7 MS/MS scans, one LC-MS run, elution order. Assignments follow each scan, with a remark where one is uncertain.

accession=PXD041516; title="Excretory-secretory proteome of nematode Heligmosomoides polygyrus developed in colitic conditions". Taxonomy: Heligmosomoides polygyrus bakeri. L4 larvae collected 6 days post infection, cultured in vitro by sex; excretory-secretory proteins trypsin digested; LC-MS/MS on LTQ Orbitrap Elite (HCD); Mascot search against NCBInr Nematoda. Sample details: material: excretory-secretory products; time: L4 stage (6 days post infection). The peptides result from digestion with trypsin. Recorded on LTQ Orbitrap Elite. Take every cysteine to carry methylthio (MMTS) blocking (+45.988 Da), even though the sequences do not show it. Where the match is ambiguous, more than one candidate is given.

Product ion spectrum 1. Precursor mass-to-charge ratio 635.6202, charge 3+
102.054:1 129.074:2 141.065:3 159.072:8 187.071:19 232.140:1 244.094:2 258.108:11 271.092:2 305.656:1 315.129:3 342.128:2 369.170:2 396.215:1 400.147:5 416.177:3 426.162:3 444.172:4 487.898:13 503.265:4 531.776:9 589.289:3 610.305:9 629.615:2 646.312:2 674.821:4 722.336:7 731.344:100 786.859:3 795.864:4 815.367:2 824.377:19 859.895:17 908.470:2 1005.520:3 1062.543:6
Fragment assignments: 232.14 [y2 +GR], 610.31 [y6], 305.66 [y6++], 908.47 [y9 +P[Oxidation]GK], 1005.52 [y10 +P], 503.27 [y10++], 1062.54 [y11 +G], 531.78 [y11++], 589.29 [y12++ +D], 646.31 [y13++ +N], 674.82 [y14++ +G], 731.34 [y15++ +P[Oxidation]], 795.86 [y16++ +E], 824.38 [y17++ +G], 859.90 [y18++ +A], 187.07 [b2 +GE], 258.11 [b3 +A], 315.13 [b4 +G], 444.17 [b5 +E], 722.34 [y15-H2O++], 786.86 [y16-H2O++], 815.37 [y17-H2O++], 426.16 [b5-H2O], 416.18 [a5], 629.62 [parent-H2O+++], 400.15 [internal-P[Oxidation]GND], 102.05 [imm. E]
Sequence: GEAGEP[Oxidation]GNDGPP[Oxidation]GKP[Oxidation]GAHGR
Estimated confidence: leaning, 75%

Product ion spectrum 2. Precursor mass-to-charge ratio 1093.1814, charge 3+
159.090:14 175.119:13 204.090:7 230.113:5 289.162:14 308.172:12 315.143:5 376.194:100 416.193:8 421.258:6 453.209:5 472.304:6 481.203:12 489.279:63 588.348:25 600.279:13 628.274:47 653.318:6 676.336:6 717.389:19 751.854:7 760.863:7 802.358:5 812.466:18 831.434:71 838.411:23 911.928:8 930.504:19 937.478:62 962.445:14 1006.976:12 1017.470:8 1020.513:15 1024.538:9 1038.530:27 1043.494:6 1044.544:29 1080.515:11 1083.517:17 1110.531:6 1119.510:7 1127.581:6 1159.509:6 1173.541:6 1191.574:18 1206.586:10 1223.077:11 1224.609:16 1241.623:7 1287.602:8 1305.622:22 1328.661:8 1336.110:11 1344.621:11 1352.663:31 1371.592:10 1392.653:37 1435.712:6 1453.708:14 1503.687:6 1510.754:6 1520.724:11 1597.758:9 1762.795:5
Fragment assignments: 175.12 [y1 +R], 289.16 [y2 +N], 376.19 [y3 +S], 489.28 [y4 +I], 588.35 [y5 +V], 717.39 [y6 +E], 831.43 [y7 +N], 930.50 [y8 +V], 1044.54 [y9 +N], 1191.57 [y10 +M[Oxidation]], 1305.62 [y11 +N], 653.32 [y11++], 1392.65 [y12 +S], 1520.72 [y13 +Q], 760.86 [y13++], 911.93 [y17++], 962.45 [y18++ +T], 1119.51 [y20++ +WQ], 481.20 [b4], 628.27 [b5 +F], 838.41 [b7 +PL], 937.48 [b8 +V], 1038.53 [b9 +T], 1224.61 [b10 +W], 1352.66 [b11 +Q], 1453.71 [b12 +T], 1510.75 [b13 +G], 1597.76 [b14 +S], 1173.54 [b21++], 1223.08 [b22++ +V], 1344.62 [b24++ +NE], 1127.58 [y10-CH4SO], 1241.62 [y11-CH4SO], 1287.60 [y11-H2O], 1328.66 [y12-CH4SO], 1503.69 [y13-NH3], 751.85 [y13-H2O++], 1017.47 [y19-H2O++], 1020.51 [b9-H2O], 1206.59 [b10-H2O], 1435.71 [b12-H2O], 1336.11 [b24-NH3++], 453.21 [a4], 600.28 [a5], 230.11 [internal-QT], 315.14 [internal-WQ], 416.19 [internal-TWQ], 159.09 [imm. W]
Sequence: LDDHFPLVTWQTGSGTQSNM[Oxidation]NVNEVISNR via the M+2 peak
Estimated confidence: confident, 99%
Theoretical neutral mass: 3274.5313 Da | Source protein: fumarate hydratase (HPBE_LOCUS767, A0A183F3M4) | Protein positions: 102-130 | Taxon: Heligmosomoides polygyrus

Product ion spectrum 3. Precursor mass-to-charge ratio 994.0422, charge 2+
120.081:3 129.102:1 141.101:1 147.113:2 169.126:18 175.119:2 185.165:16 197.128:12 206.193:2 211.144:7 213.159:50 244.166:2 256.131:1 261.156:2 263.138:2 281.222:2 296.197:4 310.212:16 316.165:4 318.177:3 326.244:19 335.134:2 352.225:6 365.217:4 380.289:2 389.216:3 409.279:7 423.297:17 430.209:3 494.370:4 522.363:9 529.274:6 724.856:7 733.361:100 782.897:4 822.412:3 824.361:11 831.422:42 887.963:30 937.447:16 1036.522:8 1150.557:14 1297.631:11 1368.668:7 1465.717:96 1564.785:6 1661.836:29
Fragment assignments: 147.11 [y1 +K], 261.16 [y2 +N], 318.18 [y3 +G], 389.22 [y4 +A], 824.36 [y9], 937.45 [y10 +I], 1036.52 [y11 +V], 1150.56 [y12 +N], 1297.63 [y13 +F], 1368.67 [y14 +A], 1465.72 [y15 +P], 733.36 [y15++], 1564.79 [y16 +V], 782.90 [y16++], 1661.84 [y17 +P], 831.42 [y17++], 887.96 [y18++ +L], 213.16 [b2 +VI], 326.24 [b3 +L], 423.30 [b4 +P], 522.36 [b5 +V], 129.10 [y1-H2O], 724.86 [y15-NH3++], 822.41 [y17-H2O++], 185.17 [a2], 494.37 [a5], 197.13 [internal-PV], 211.14 [internal-LP], 310.21 [internal-LPV], 316.17 [internal-PAF], 365.22 [internal-PVPA], 430.21 [internal-PAFN], 529.27 [internal-PAFNV], 120.08 [imm. F]
Sequence: VILPVPAFNVIN[Ammonia-loss]GGSHAGNK
Estimated confidence: leaning, 70%

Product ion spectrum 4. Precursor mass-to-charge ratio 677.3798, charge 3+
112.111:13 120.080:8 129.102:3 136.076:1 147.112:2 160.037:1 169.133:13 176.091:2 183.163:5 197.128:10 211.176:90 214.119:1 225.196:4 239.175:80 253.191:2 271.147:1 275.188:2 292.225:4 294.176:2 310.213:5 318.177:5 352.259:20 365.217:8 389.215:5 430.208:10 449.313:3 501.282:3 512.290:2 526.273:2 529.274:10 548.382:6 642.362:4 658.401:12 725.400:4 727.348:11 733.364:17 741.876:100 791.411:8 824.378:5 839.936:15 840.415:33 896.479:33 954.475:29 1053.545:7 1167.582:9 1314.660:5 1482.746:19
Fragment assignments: 147.11 [y1 +K], 318.18 [y3 +GN], 389.22 [y4 +A], 526.27 [y5 +H], 727.35 [y8 +GGS], 954.48 [y10 +IN], 1053.55 [y11 +V], 1167.58 [y12 +N], 1314.66 [y13 +F], 1482.75 [y15 +PA], 741.88 [y15++], 791.41 [y16++ +V], 839.94 [y17++ +P], 896.48 [y18++ +L], 239.18 [b2 +[Delta:H(2)C(2)]-VI], 352.26 [b3 +L], 449.31 [b4 +P], 548.38 [b5 +V], 129.10 [y1-H2O], 733.36 [y15-NH3++], 169.13 [internal-PV-CO], 197.13 [internal-PV], 214.12 [internal-NV], 310.21 [internal-LPV], 365.22 [internal-PVPA], 430.21 [internal-PAFN], 512.29 [internal-PVPAF], 529.27 [internal-PAFNV], 642.36 [internal-PAFNVI], 120.08 [imm. F]
Sequence: [Delta:H(2)C(2)]-VILPVPAFNVINGGSHAGNK
Estimated confidence: leaning, 80%

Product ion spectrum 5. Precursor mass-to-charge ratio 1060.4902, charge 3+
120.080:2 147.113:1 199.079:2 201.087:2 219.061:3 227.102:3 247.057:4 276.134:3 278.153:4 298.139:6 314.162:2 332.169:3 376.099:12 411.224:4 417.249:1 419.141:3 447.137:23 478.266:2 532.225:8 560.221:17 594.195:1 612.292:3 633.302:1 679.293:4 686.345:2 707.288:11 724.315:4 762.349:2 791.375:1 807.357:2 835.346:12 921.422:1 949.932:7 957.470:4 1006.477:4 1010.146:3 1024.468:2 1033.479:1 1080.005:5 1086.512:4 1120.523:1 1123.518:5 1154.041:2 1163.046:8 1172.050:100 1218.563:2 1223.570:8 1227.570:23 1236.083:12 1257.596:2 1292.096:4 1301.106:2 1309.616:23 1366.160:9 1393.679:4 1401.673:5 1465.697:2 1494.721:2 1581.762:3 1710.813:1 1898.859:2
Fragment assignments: 147.11 [y1 +K], 278.15 [y2 +M], 478.27 [y4 +SI], 957.47 [y8], 1086.51 [y9 +E], 1223.57 [y10 +H], 612.29 [y10++], 1393.68 [y12 +GI], 1494.72 [y13 +T], 1581.76 [y14 +S], 791.38 [y14++], 1710.81 [y15 +E], 921.42 [y16++ +M], 1898.86 [y17 +G], 949.93 [y17++], 1006.48 [y18++ +L], 1080.01 [y19++ +F], 1123.52 [y20++ +S], 1172.05 [y21++ +P], 1236.08 [y22++ +Q], 1309.62 [y23++ +F], 1366.16 [y24++ +L], 1401.67 [y25++ +A], 1010.15 [y27+++ +PE], 247.06 [b2 +CP], 376.10 [b3 +E], 447.14 [b4 +A], 560.22 [b5 +L], 707.29 [b6 +F], 835.35 [b7 +Q], 1163.05 [y21-H2O++], 1227.57 [y22-NH3++], 1301.11 [y23-NH3++], 219.06 [a2], 419.14 [a4], 532.23 [a5], 679.29 [a6], 807.36 [a7], 201.09 [internal-EA], 227.10 [internal-PE], 276.13 [internal-FQ], 298.14 [internal-PEA], 411.22 [internal-PEAL], 633.30 [internal-PSFLGM], 686.35 [internal-PEALFQ], 120.08 [imm. F]
Sequence: CPEALFQPSFLGMESTGIHETTYNSIMK via the M+2 peak
Estimated confidence: confident, 99%
Theoretical neutral mass: 3176.4327 Da | Source protein: Actin (HPBE_LOCUS5231, A0A183FFE7) | Protein positions: 258-285 | Taxon: Heligmosomoides polygyrus

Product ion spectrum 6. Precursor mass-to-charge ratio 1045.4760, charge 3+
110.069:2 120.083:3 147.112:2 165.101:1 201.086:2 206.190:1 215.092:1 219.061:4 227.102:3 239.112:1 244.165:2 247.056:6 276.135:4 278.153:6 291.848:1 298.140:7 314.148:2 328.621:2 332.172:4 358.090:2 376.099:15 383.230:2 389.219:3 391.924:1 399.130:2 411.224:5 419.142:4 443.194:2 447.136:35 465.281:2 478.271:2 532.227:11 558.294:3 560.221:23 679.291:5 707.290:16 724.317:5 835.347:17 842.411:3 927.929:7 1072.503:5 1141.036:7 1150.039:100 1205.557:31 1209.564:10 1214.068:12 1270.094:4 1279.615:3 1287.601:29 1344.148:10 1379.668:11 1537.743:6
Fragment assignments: 147.11 [y1 +K], 278.15 [y2 +M], 478.27 [y4 +SI], 842.41 [y7 +SYN], 1072.50 [y9 +ET], 1209.56 [y10 +H], 1379.67 [y12 +GI], 1537.74 [y14 +SA], 927.93 [y17++ +GME], 1150.04 [y21++], 1214.07 [y22++ +Q], 1287.60 [y23++ +F], 1344.15 [y24++ +L], 247.06 [b2 +CP], 376.10 [b3 +E], 447.14 [b4 +A], 560.22 [b5 +L], 707.29 [b6 +F], 835.35 [b7 +Q], 1141.04 [y21-H2O++], 1205.56 [y22-NH3++], 358.09 [b3-H2O], 219.06 [a2], 419.14 [a4], 532.23 [a5], 679.29 [a6], 201.09 [internal-EA], 227.10 [internal-PE], 276.14 [internal-FQ], 298.14 [internal-PEA], 389.22 [internal-LFQ], 411.22 [internal-PEAL], 558.29 [internal-PEALF], 110.07 [imm. H], 120.08 [imm. F]
Sequence: CPEALFQPSFLGMESAGIHETSYNSIMK via the M+1 peak
Estimated confidence: confident, 99%
Theoretical neutral mass: 3132.4065 Da

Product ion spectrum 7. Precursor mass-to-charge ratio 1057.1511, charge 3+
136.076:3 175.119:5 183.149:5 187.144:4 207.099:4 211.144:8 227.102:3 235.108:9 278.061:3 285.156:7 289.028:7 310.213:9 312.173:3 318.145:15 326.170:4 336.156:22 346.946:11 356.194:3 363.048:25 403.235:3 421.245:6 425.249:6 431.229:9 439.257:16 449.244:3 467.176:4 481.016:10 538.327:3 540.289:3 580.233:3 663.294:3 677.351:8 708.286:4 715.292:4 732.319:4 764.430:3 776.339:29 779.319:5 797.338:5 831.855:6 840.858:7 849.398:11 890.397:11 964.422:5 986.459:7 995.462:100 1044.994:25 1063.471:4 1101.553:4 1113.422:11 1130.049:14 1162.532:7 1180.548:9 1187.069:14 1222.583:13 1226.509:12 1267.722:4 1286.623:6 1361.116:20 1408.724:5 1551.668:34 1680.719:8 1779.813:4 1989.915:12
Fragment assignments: 175.12 [y1 +R], 312.17 [y2 +H], 540.29 [y4 +DL], 677.35 [y5 +H], 849.40 [y7 +GD], 964.42 [y8 +D], 1113.42 [y9 +C], 1226.51 [y10 +L], 663.29 [y11++ +V], 1551.67 [y13 +PE], 776.34 [y13++], 1680.72 [y14 +E], 840.86 [y14++], 890.40 [y15++ +V], 1989.92 [y17 +PI], 995.46 [y17++], 1044.99 [y18++ +V], 1101.55 [y19++ +L], 1130.05 [y20++ +G], 1187.07 [y21++ +N], 1222.58 [y22++ +A], 1286.62 [y23++ +Q], 1361.12 [y24++ +C], 235.11 [b2 +YA], 336.16 [b3 +T], 449.24 [b4 +I], 797.34 [b7 +CQA], 1180.55 [b11], 831.86 [y14-H2O++], 986.46 [y17-H2O++], 318.15 [b3-H2O], 431.23 [b4-H2O], 580.23 [b5-H2O], 708.29 [b6-H2O], 779.32 [b7-H2O], 1063.47 [b10-H2O], 1162.53 [b11-H2O], 421.25 [a4], 183.15 [internal-PI-CO], 211.14 [internal-PI], 227.10 [internal-EP], 278.06 [internal-CQ], 285.16 [internal-NGL], 310.21 [internal-LVP], 326.17 [internal-VEP], 356.19 [internal-ANGL], 439.26 [internal-PIVE], 136.08 [imm. Y]
Sequence: YATICQANGLVPIVEPEVLCDGDHDLHR
Estimated confidence: fairly confident, 90%
Theoretical neutral mass: 3168.4501 Da | Mass error: -5.9 ppm | Source protein: Fructose-bisphosphate aldolase (HPBE_LOCUS19354, A0A3P8F538) | Protein positions: 152-179 | Taxon: Heligmosomoides polygyrus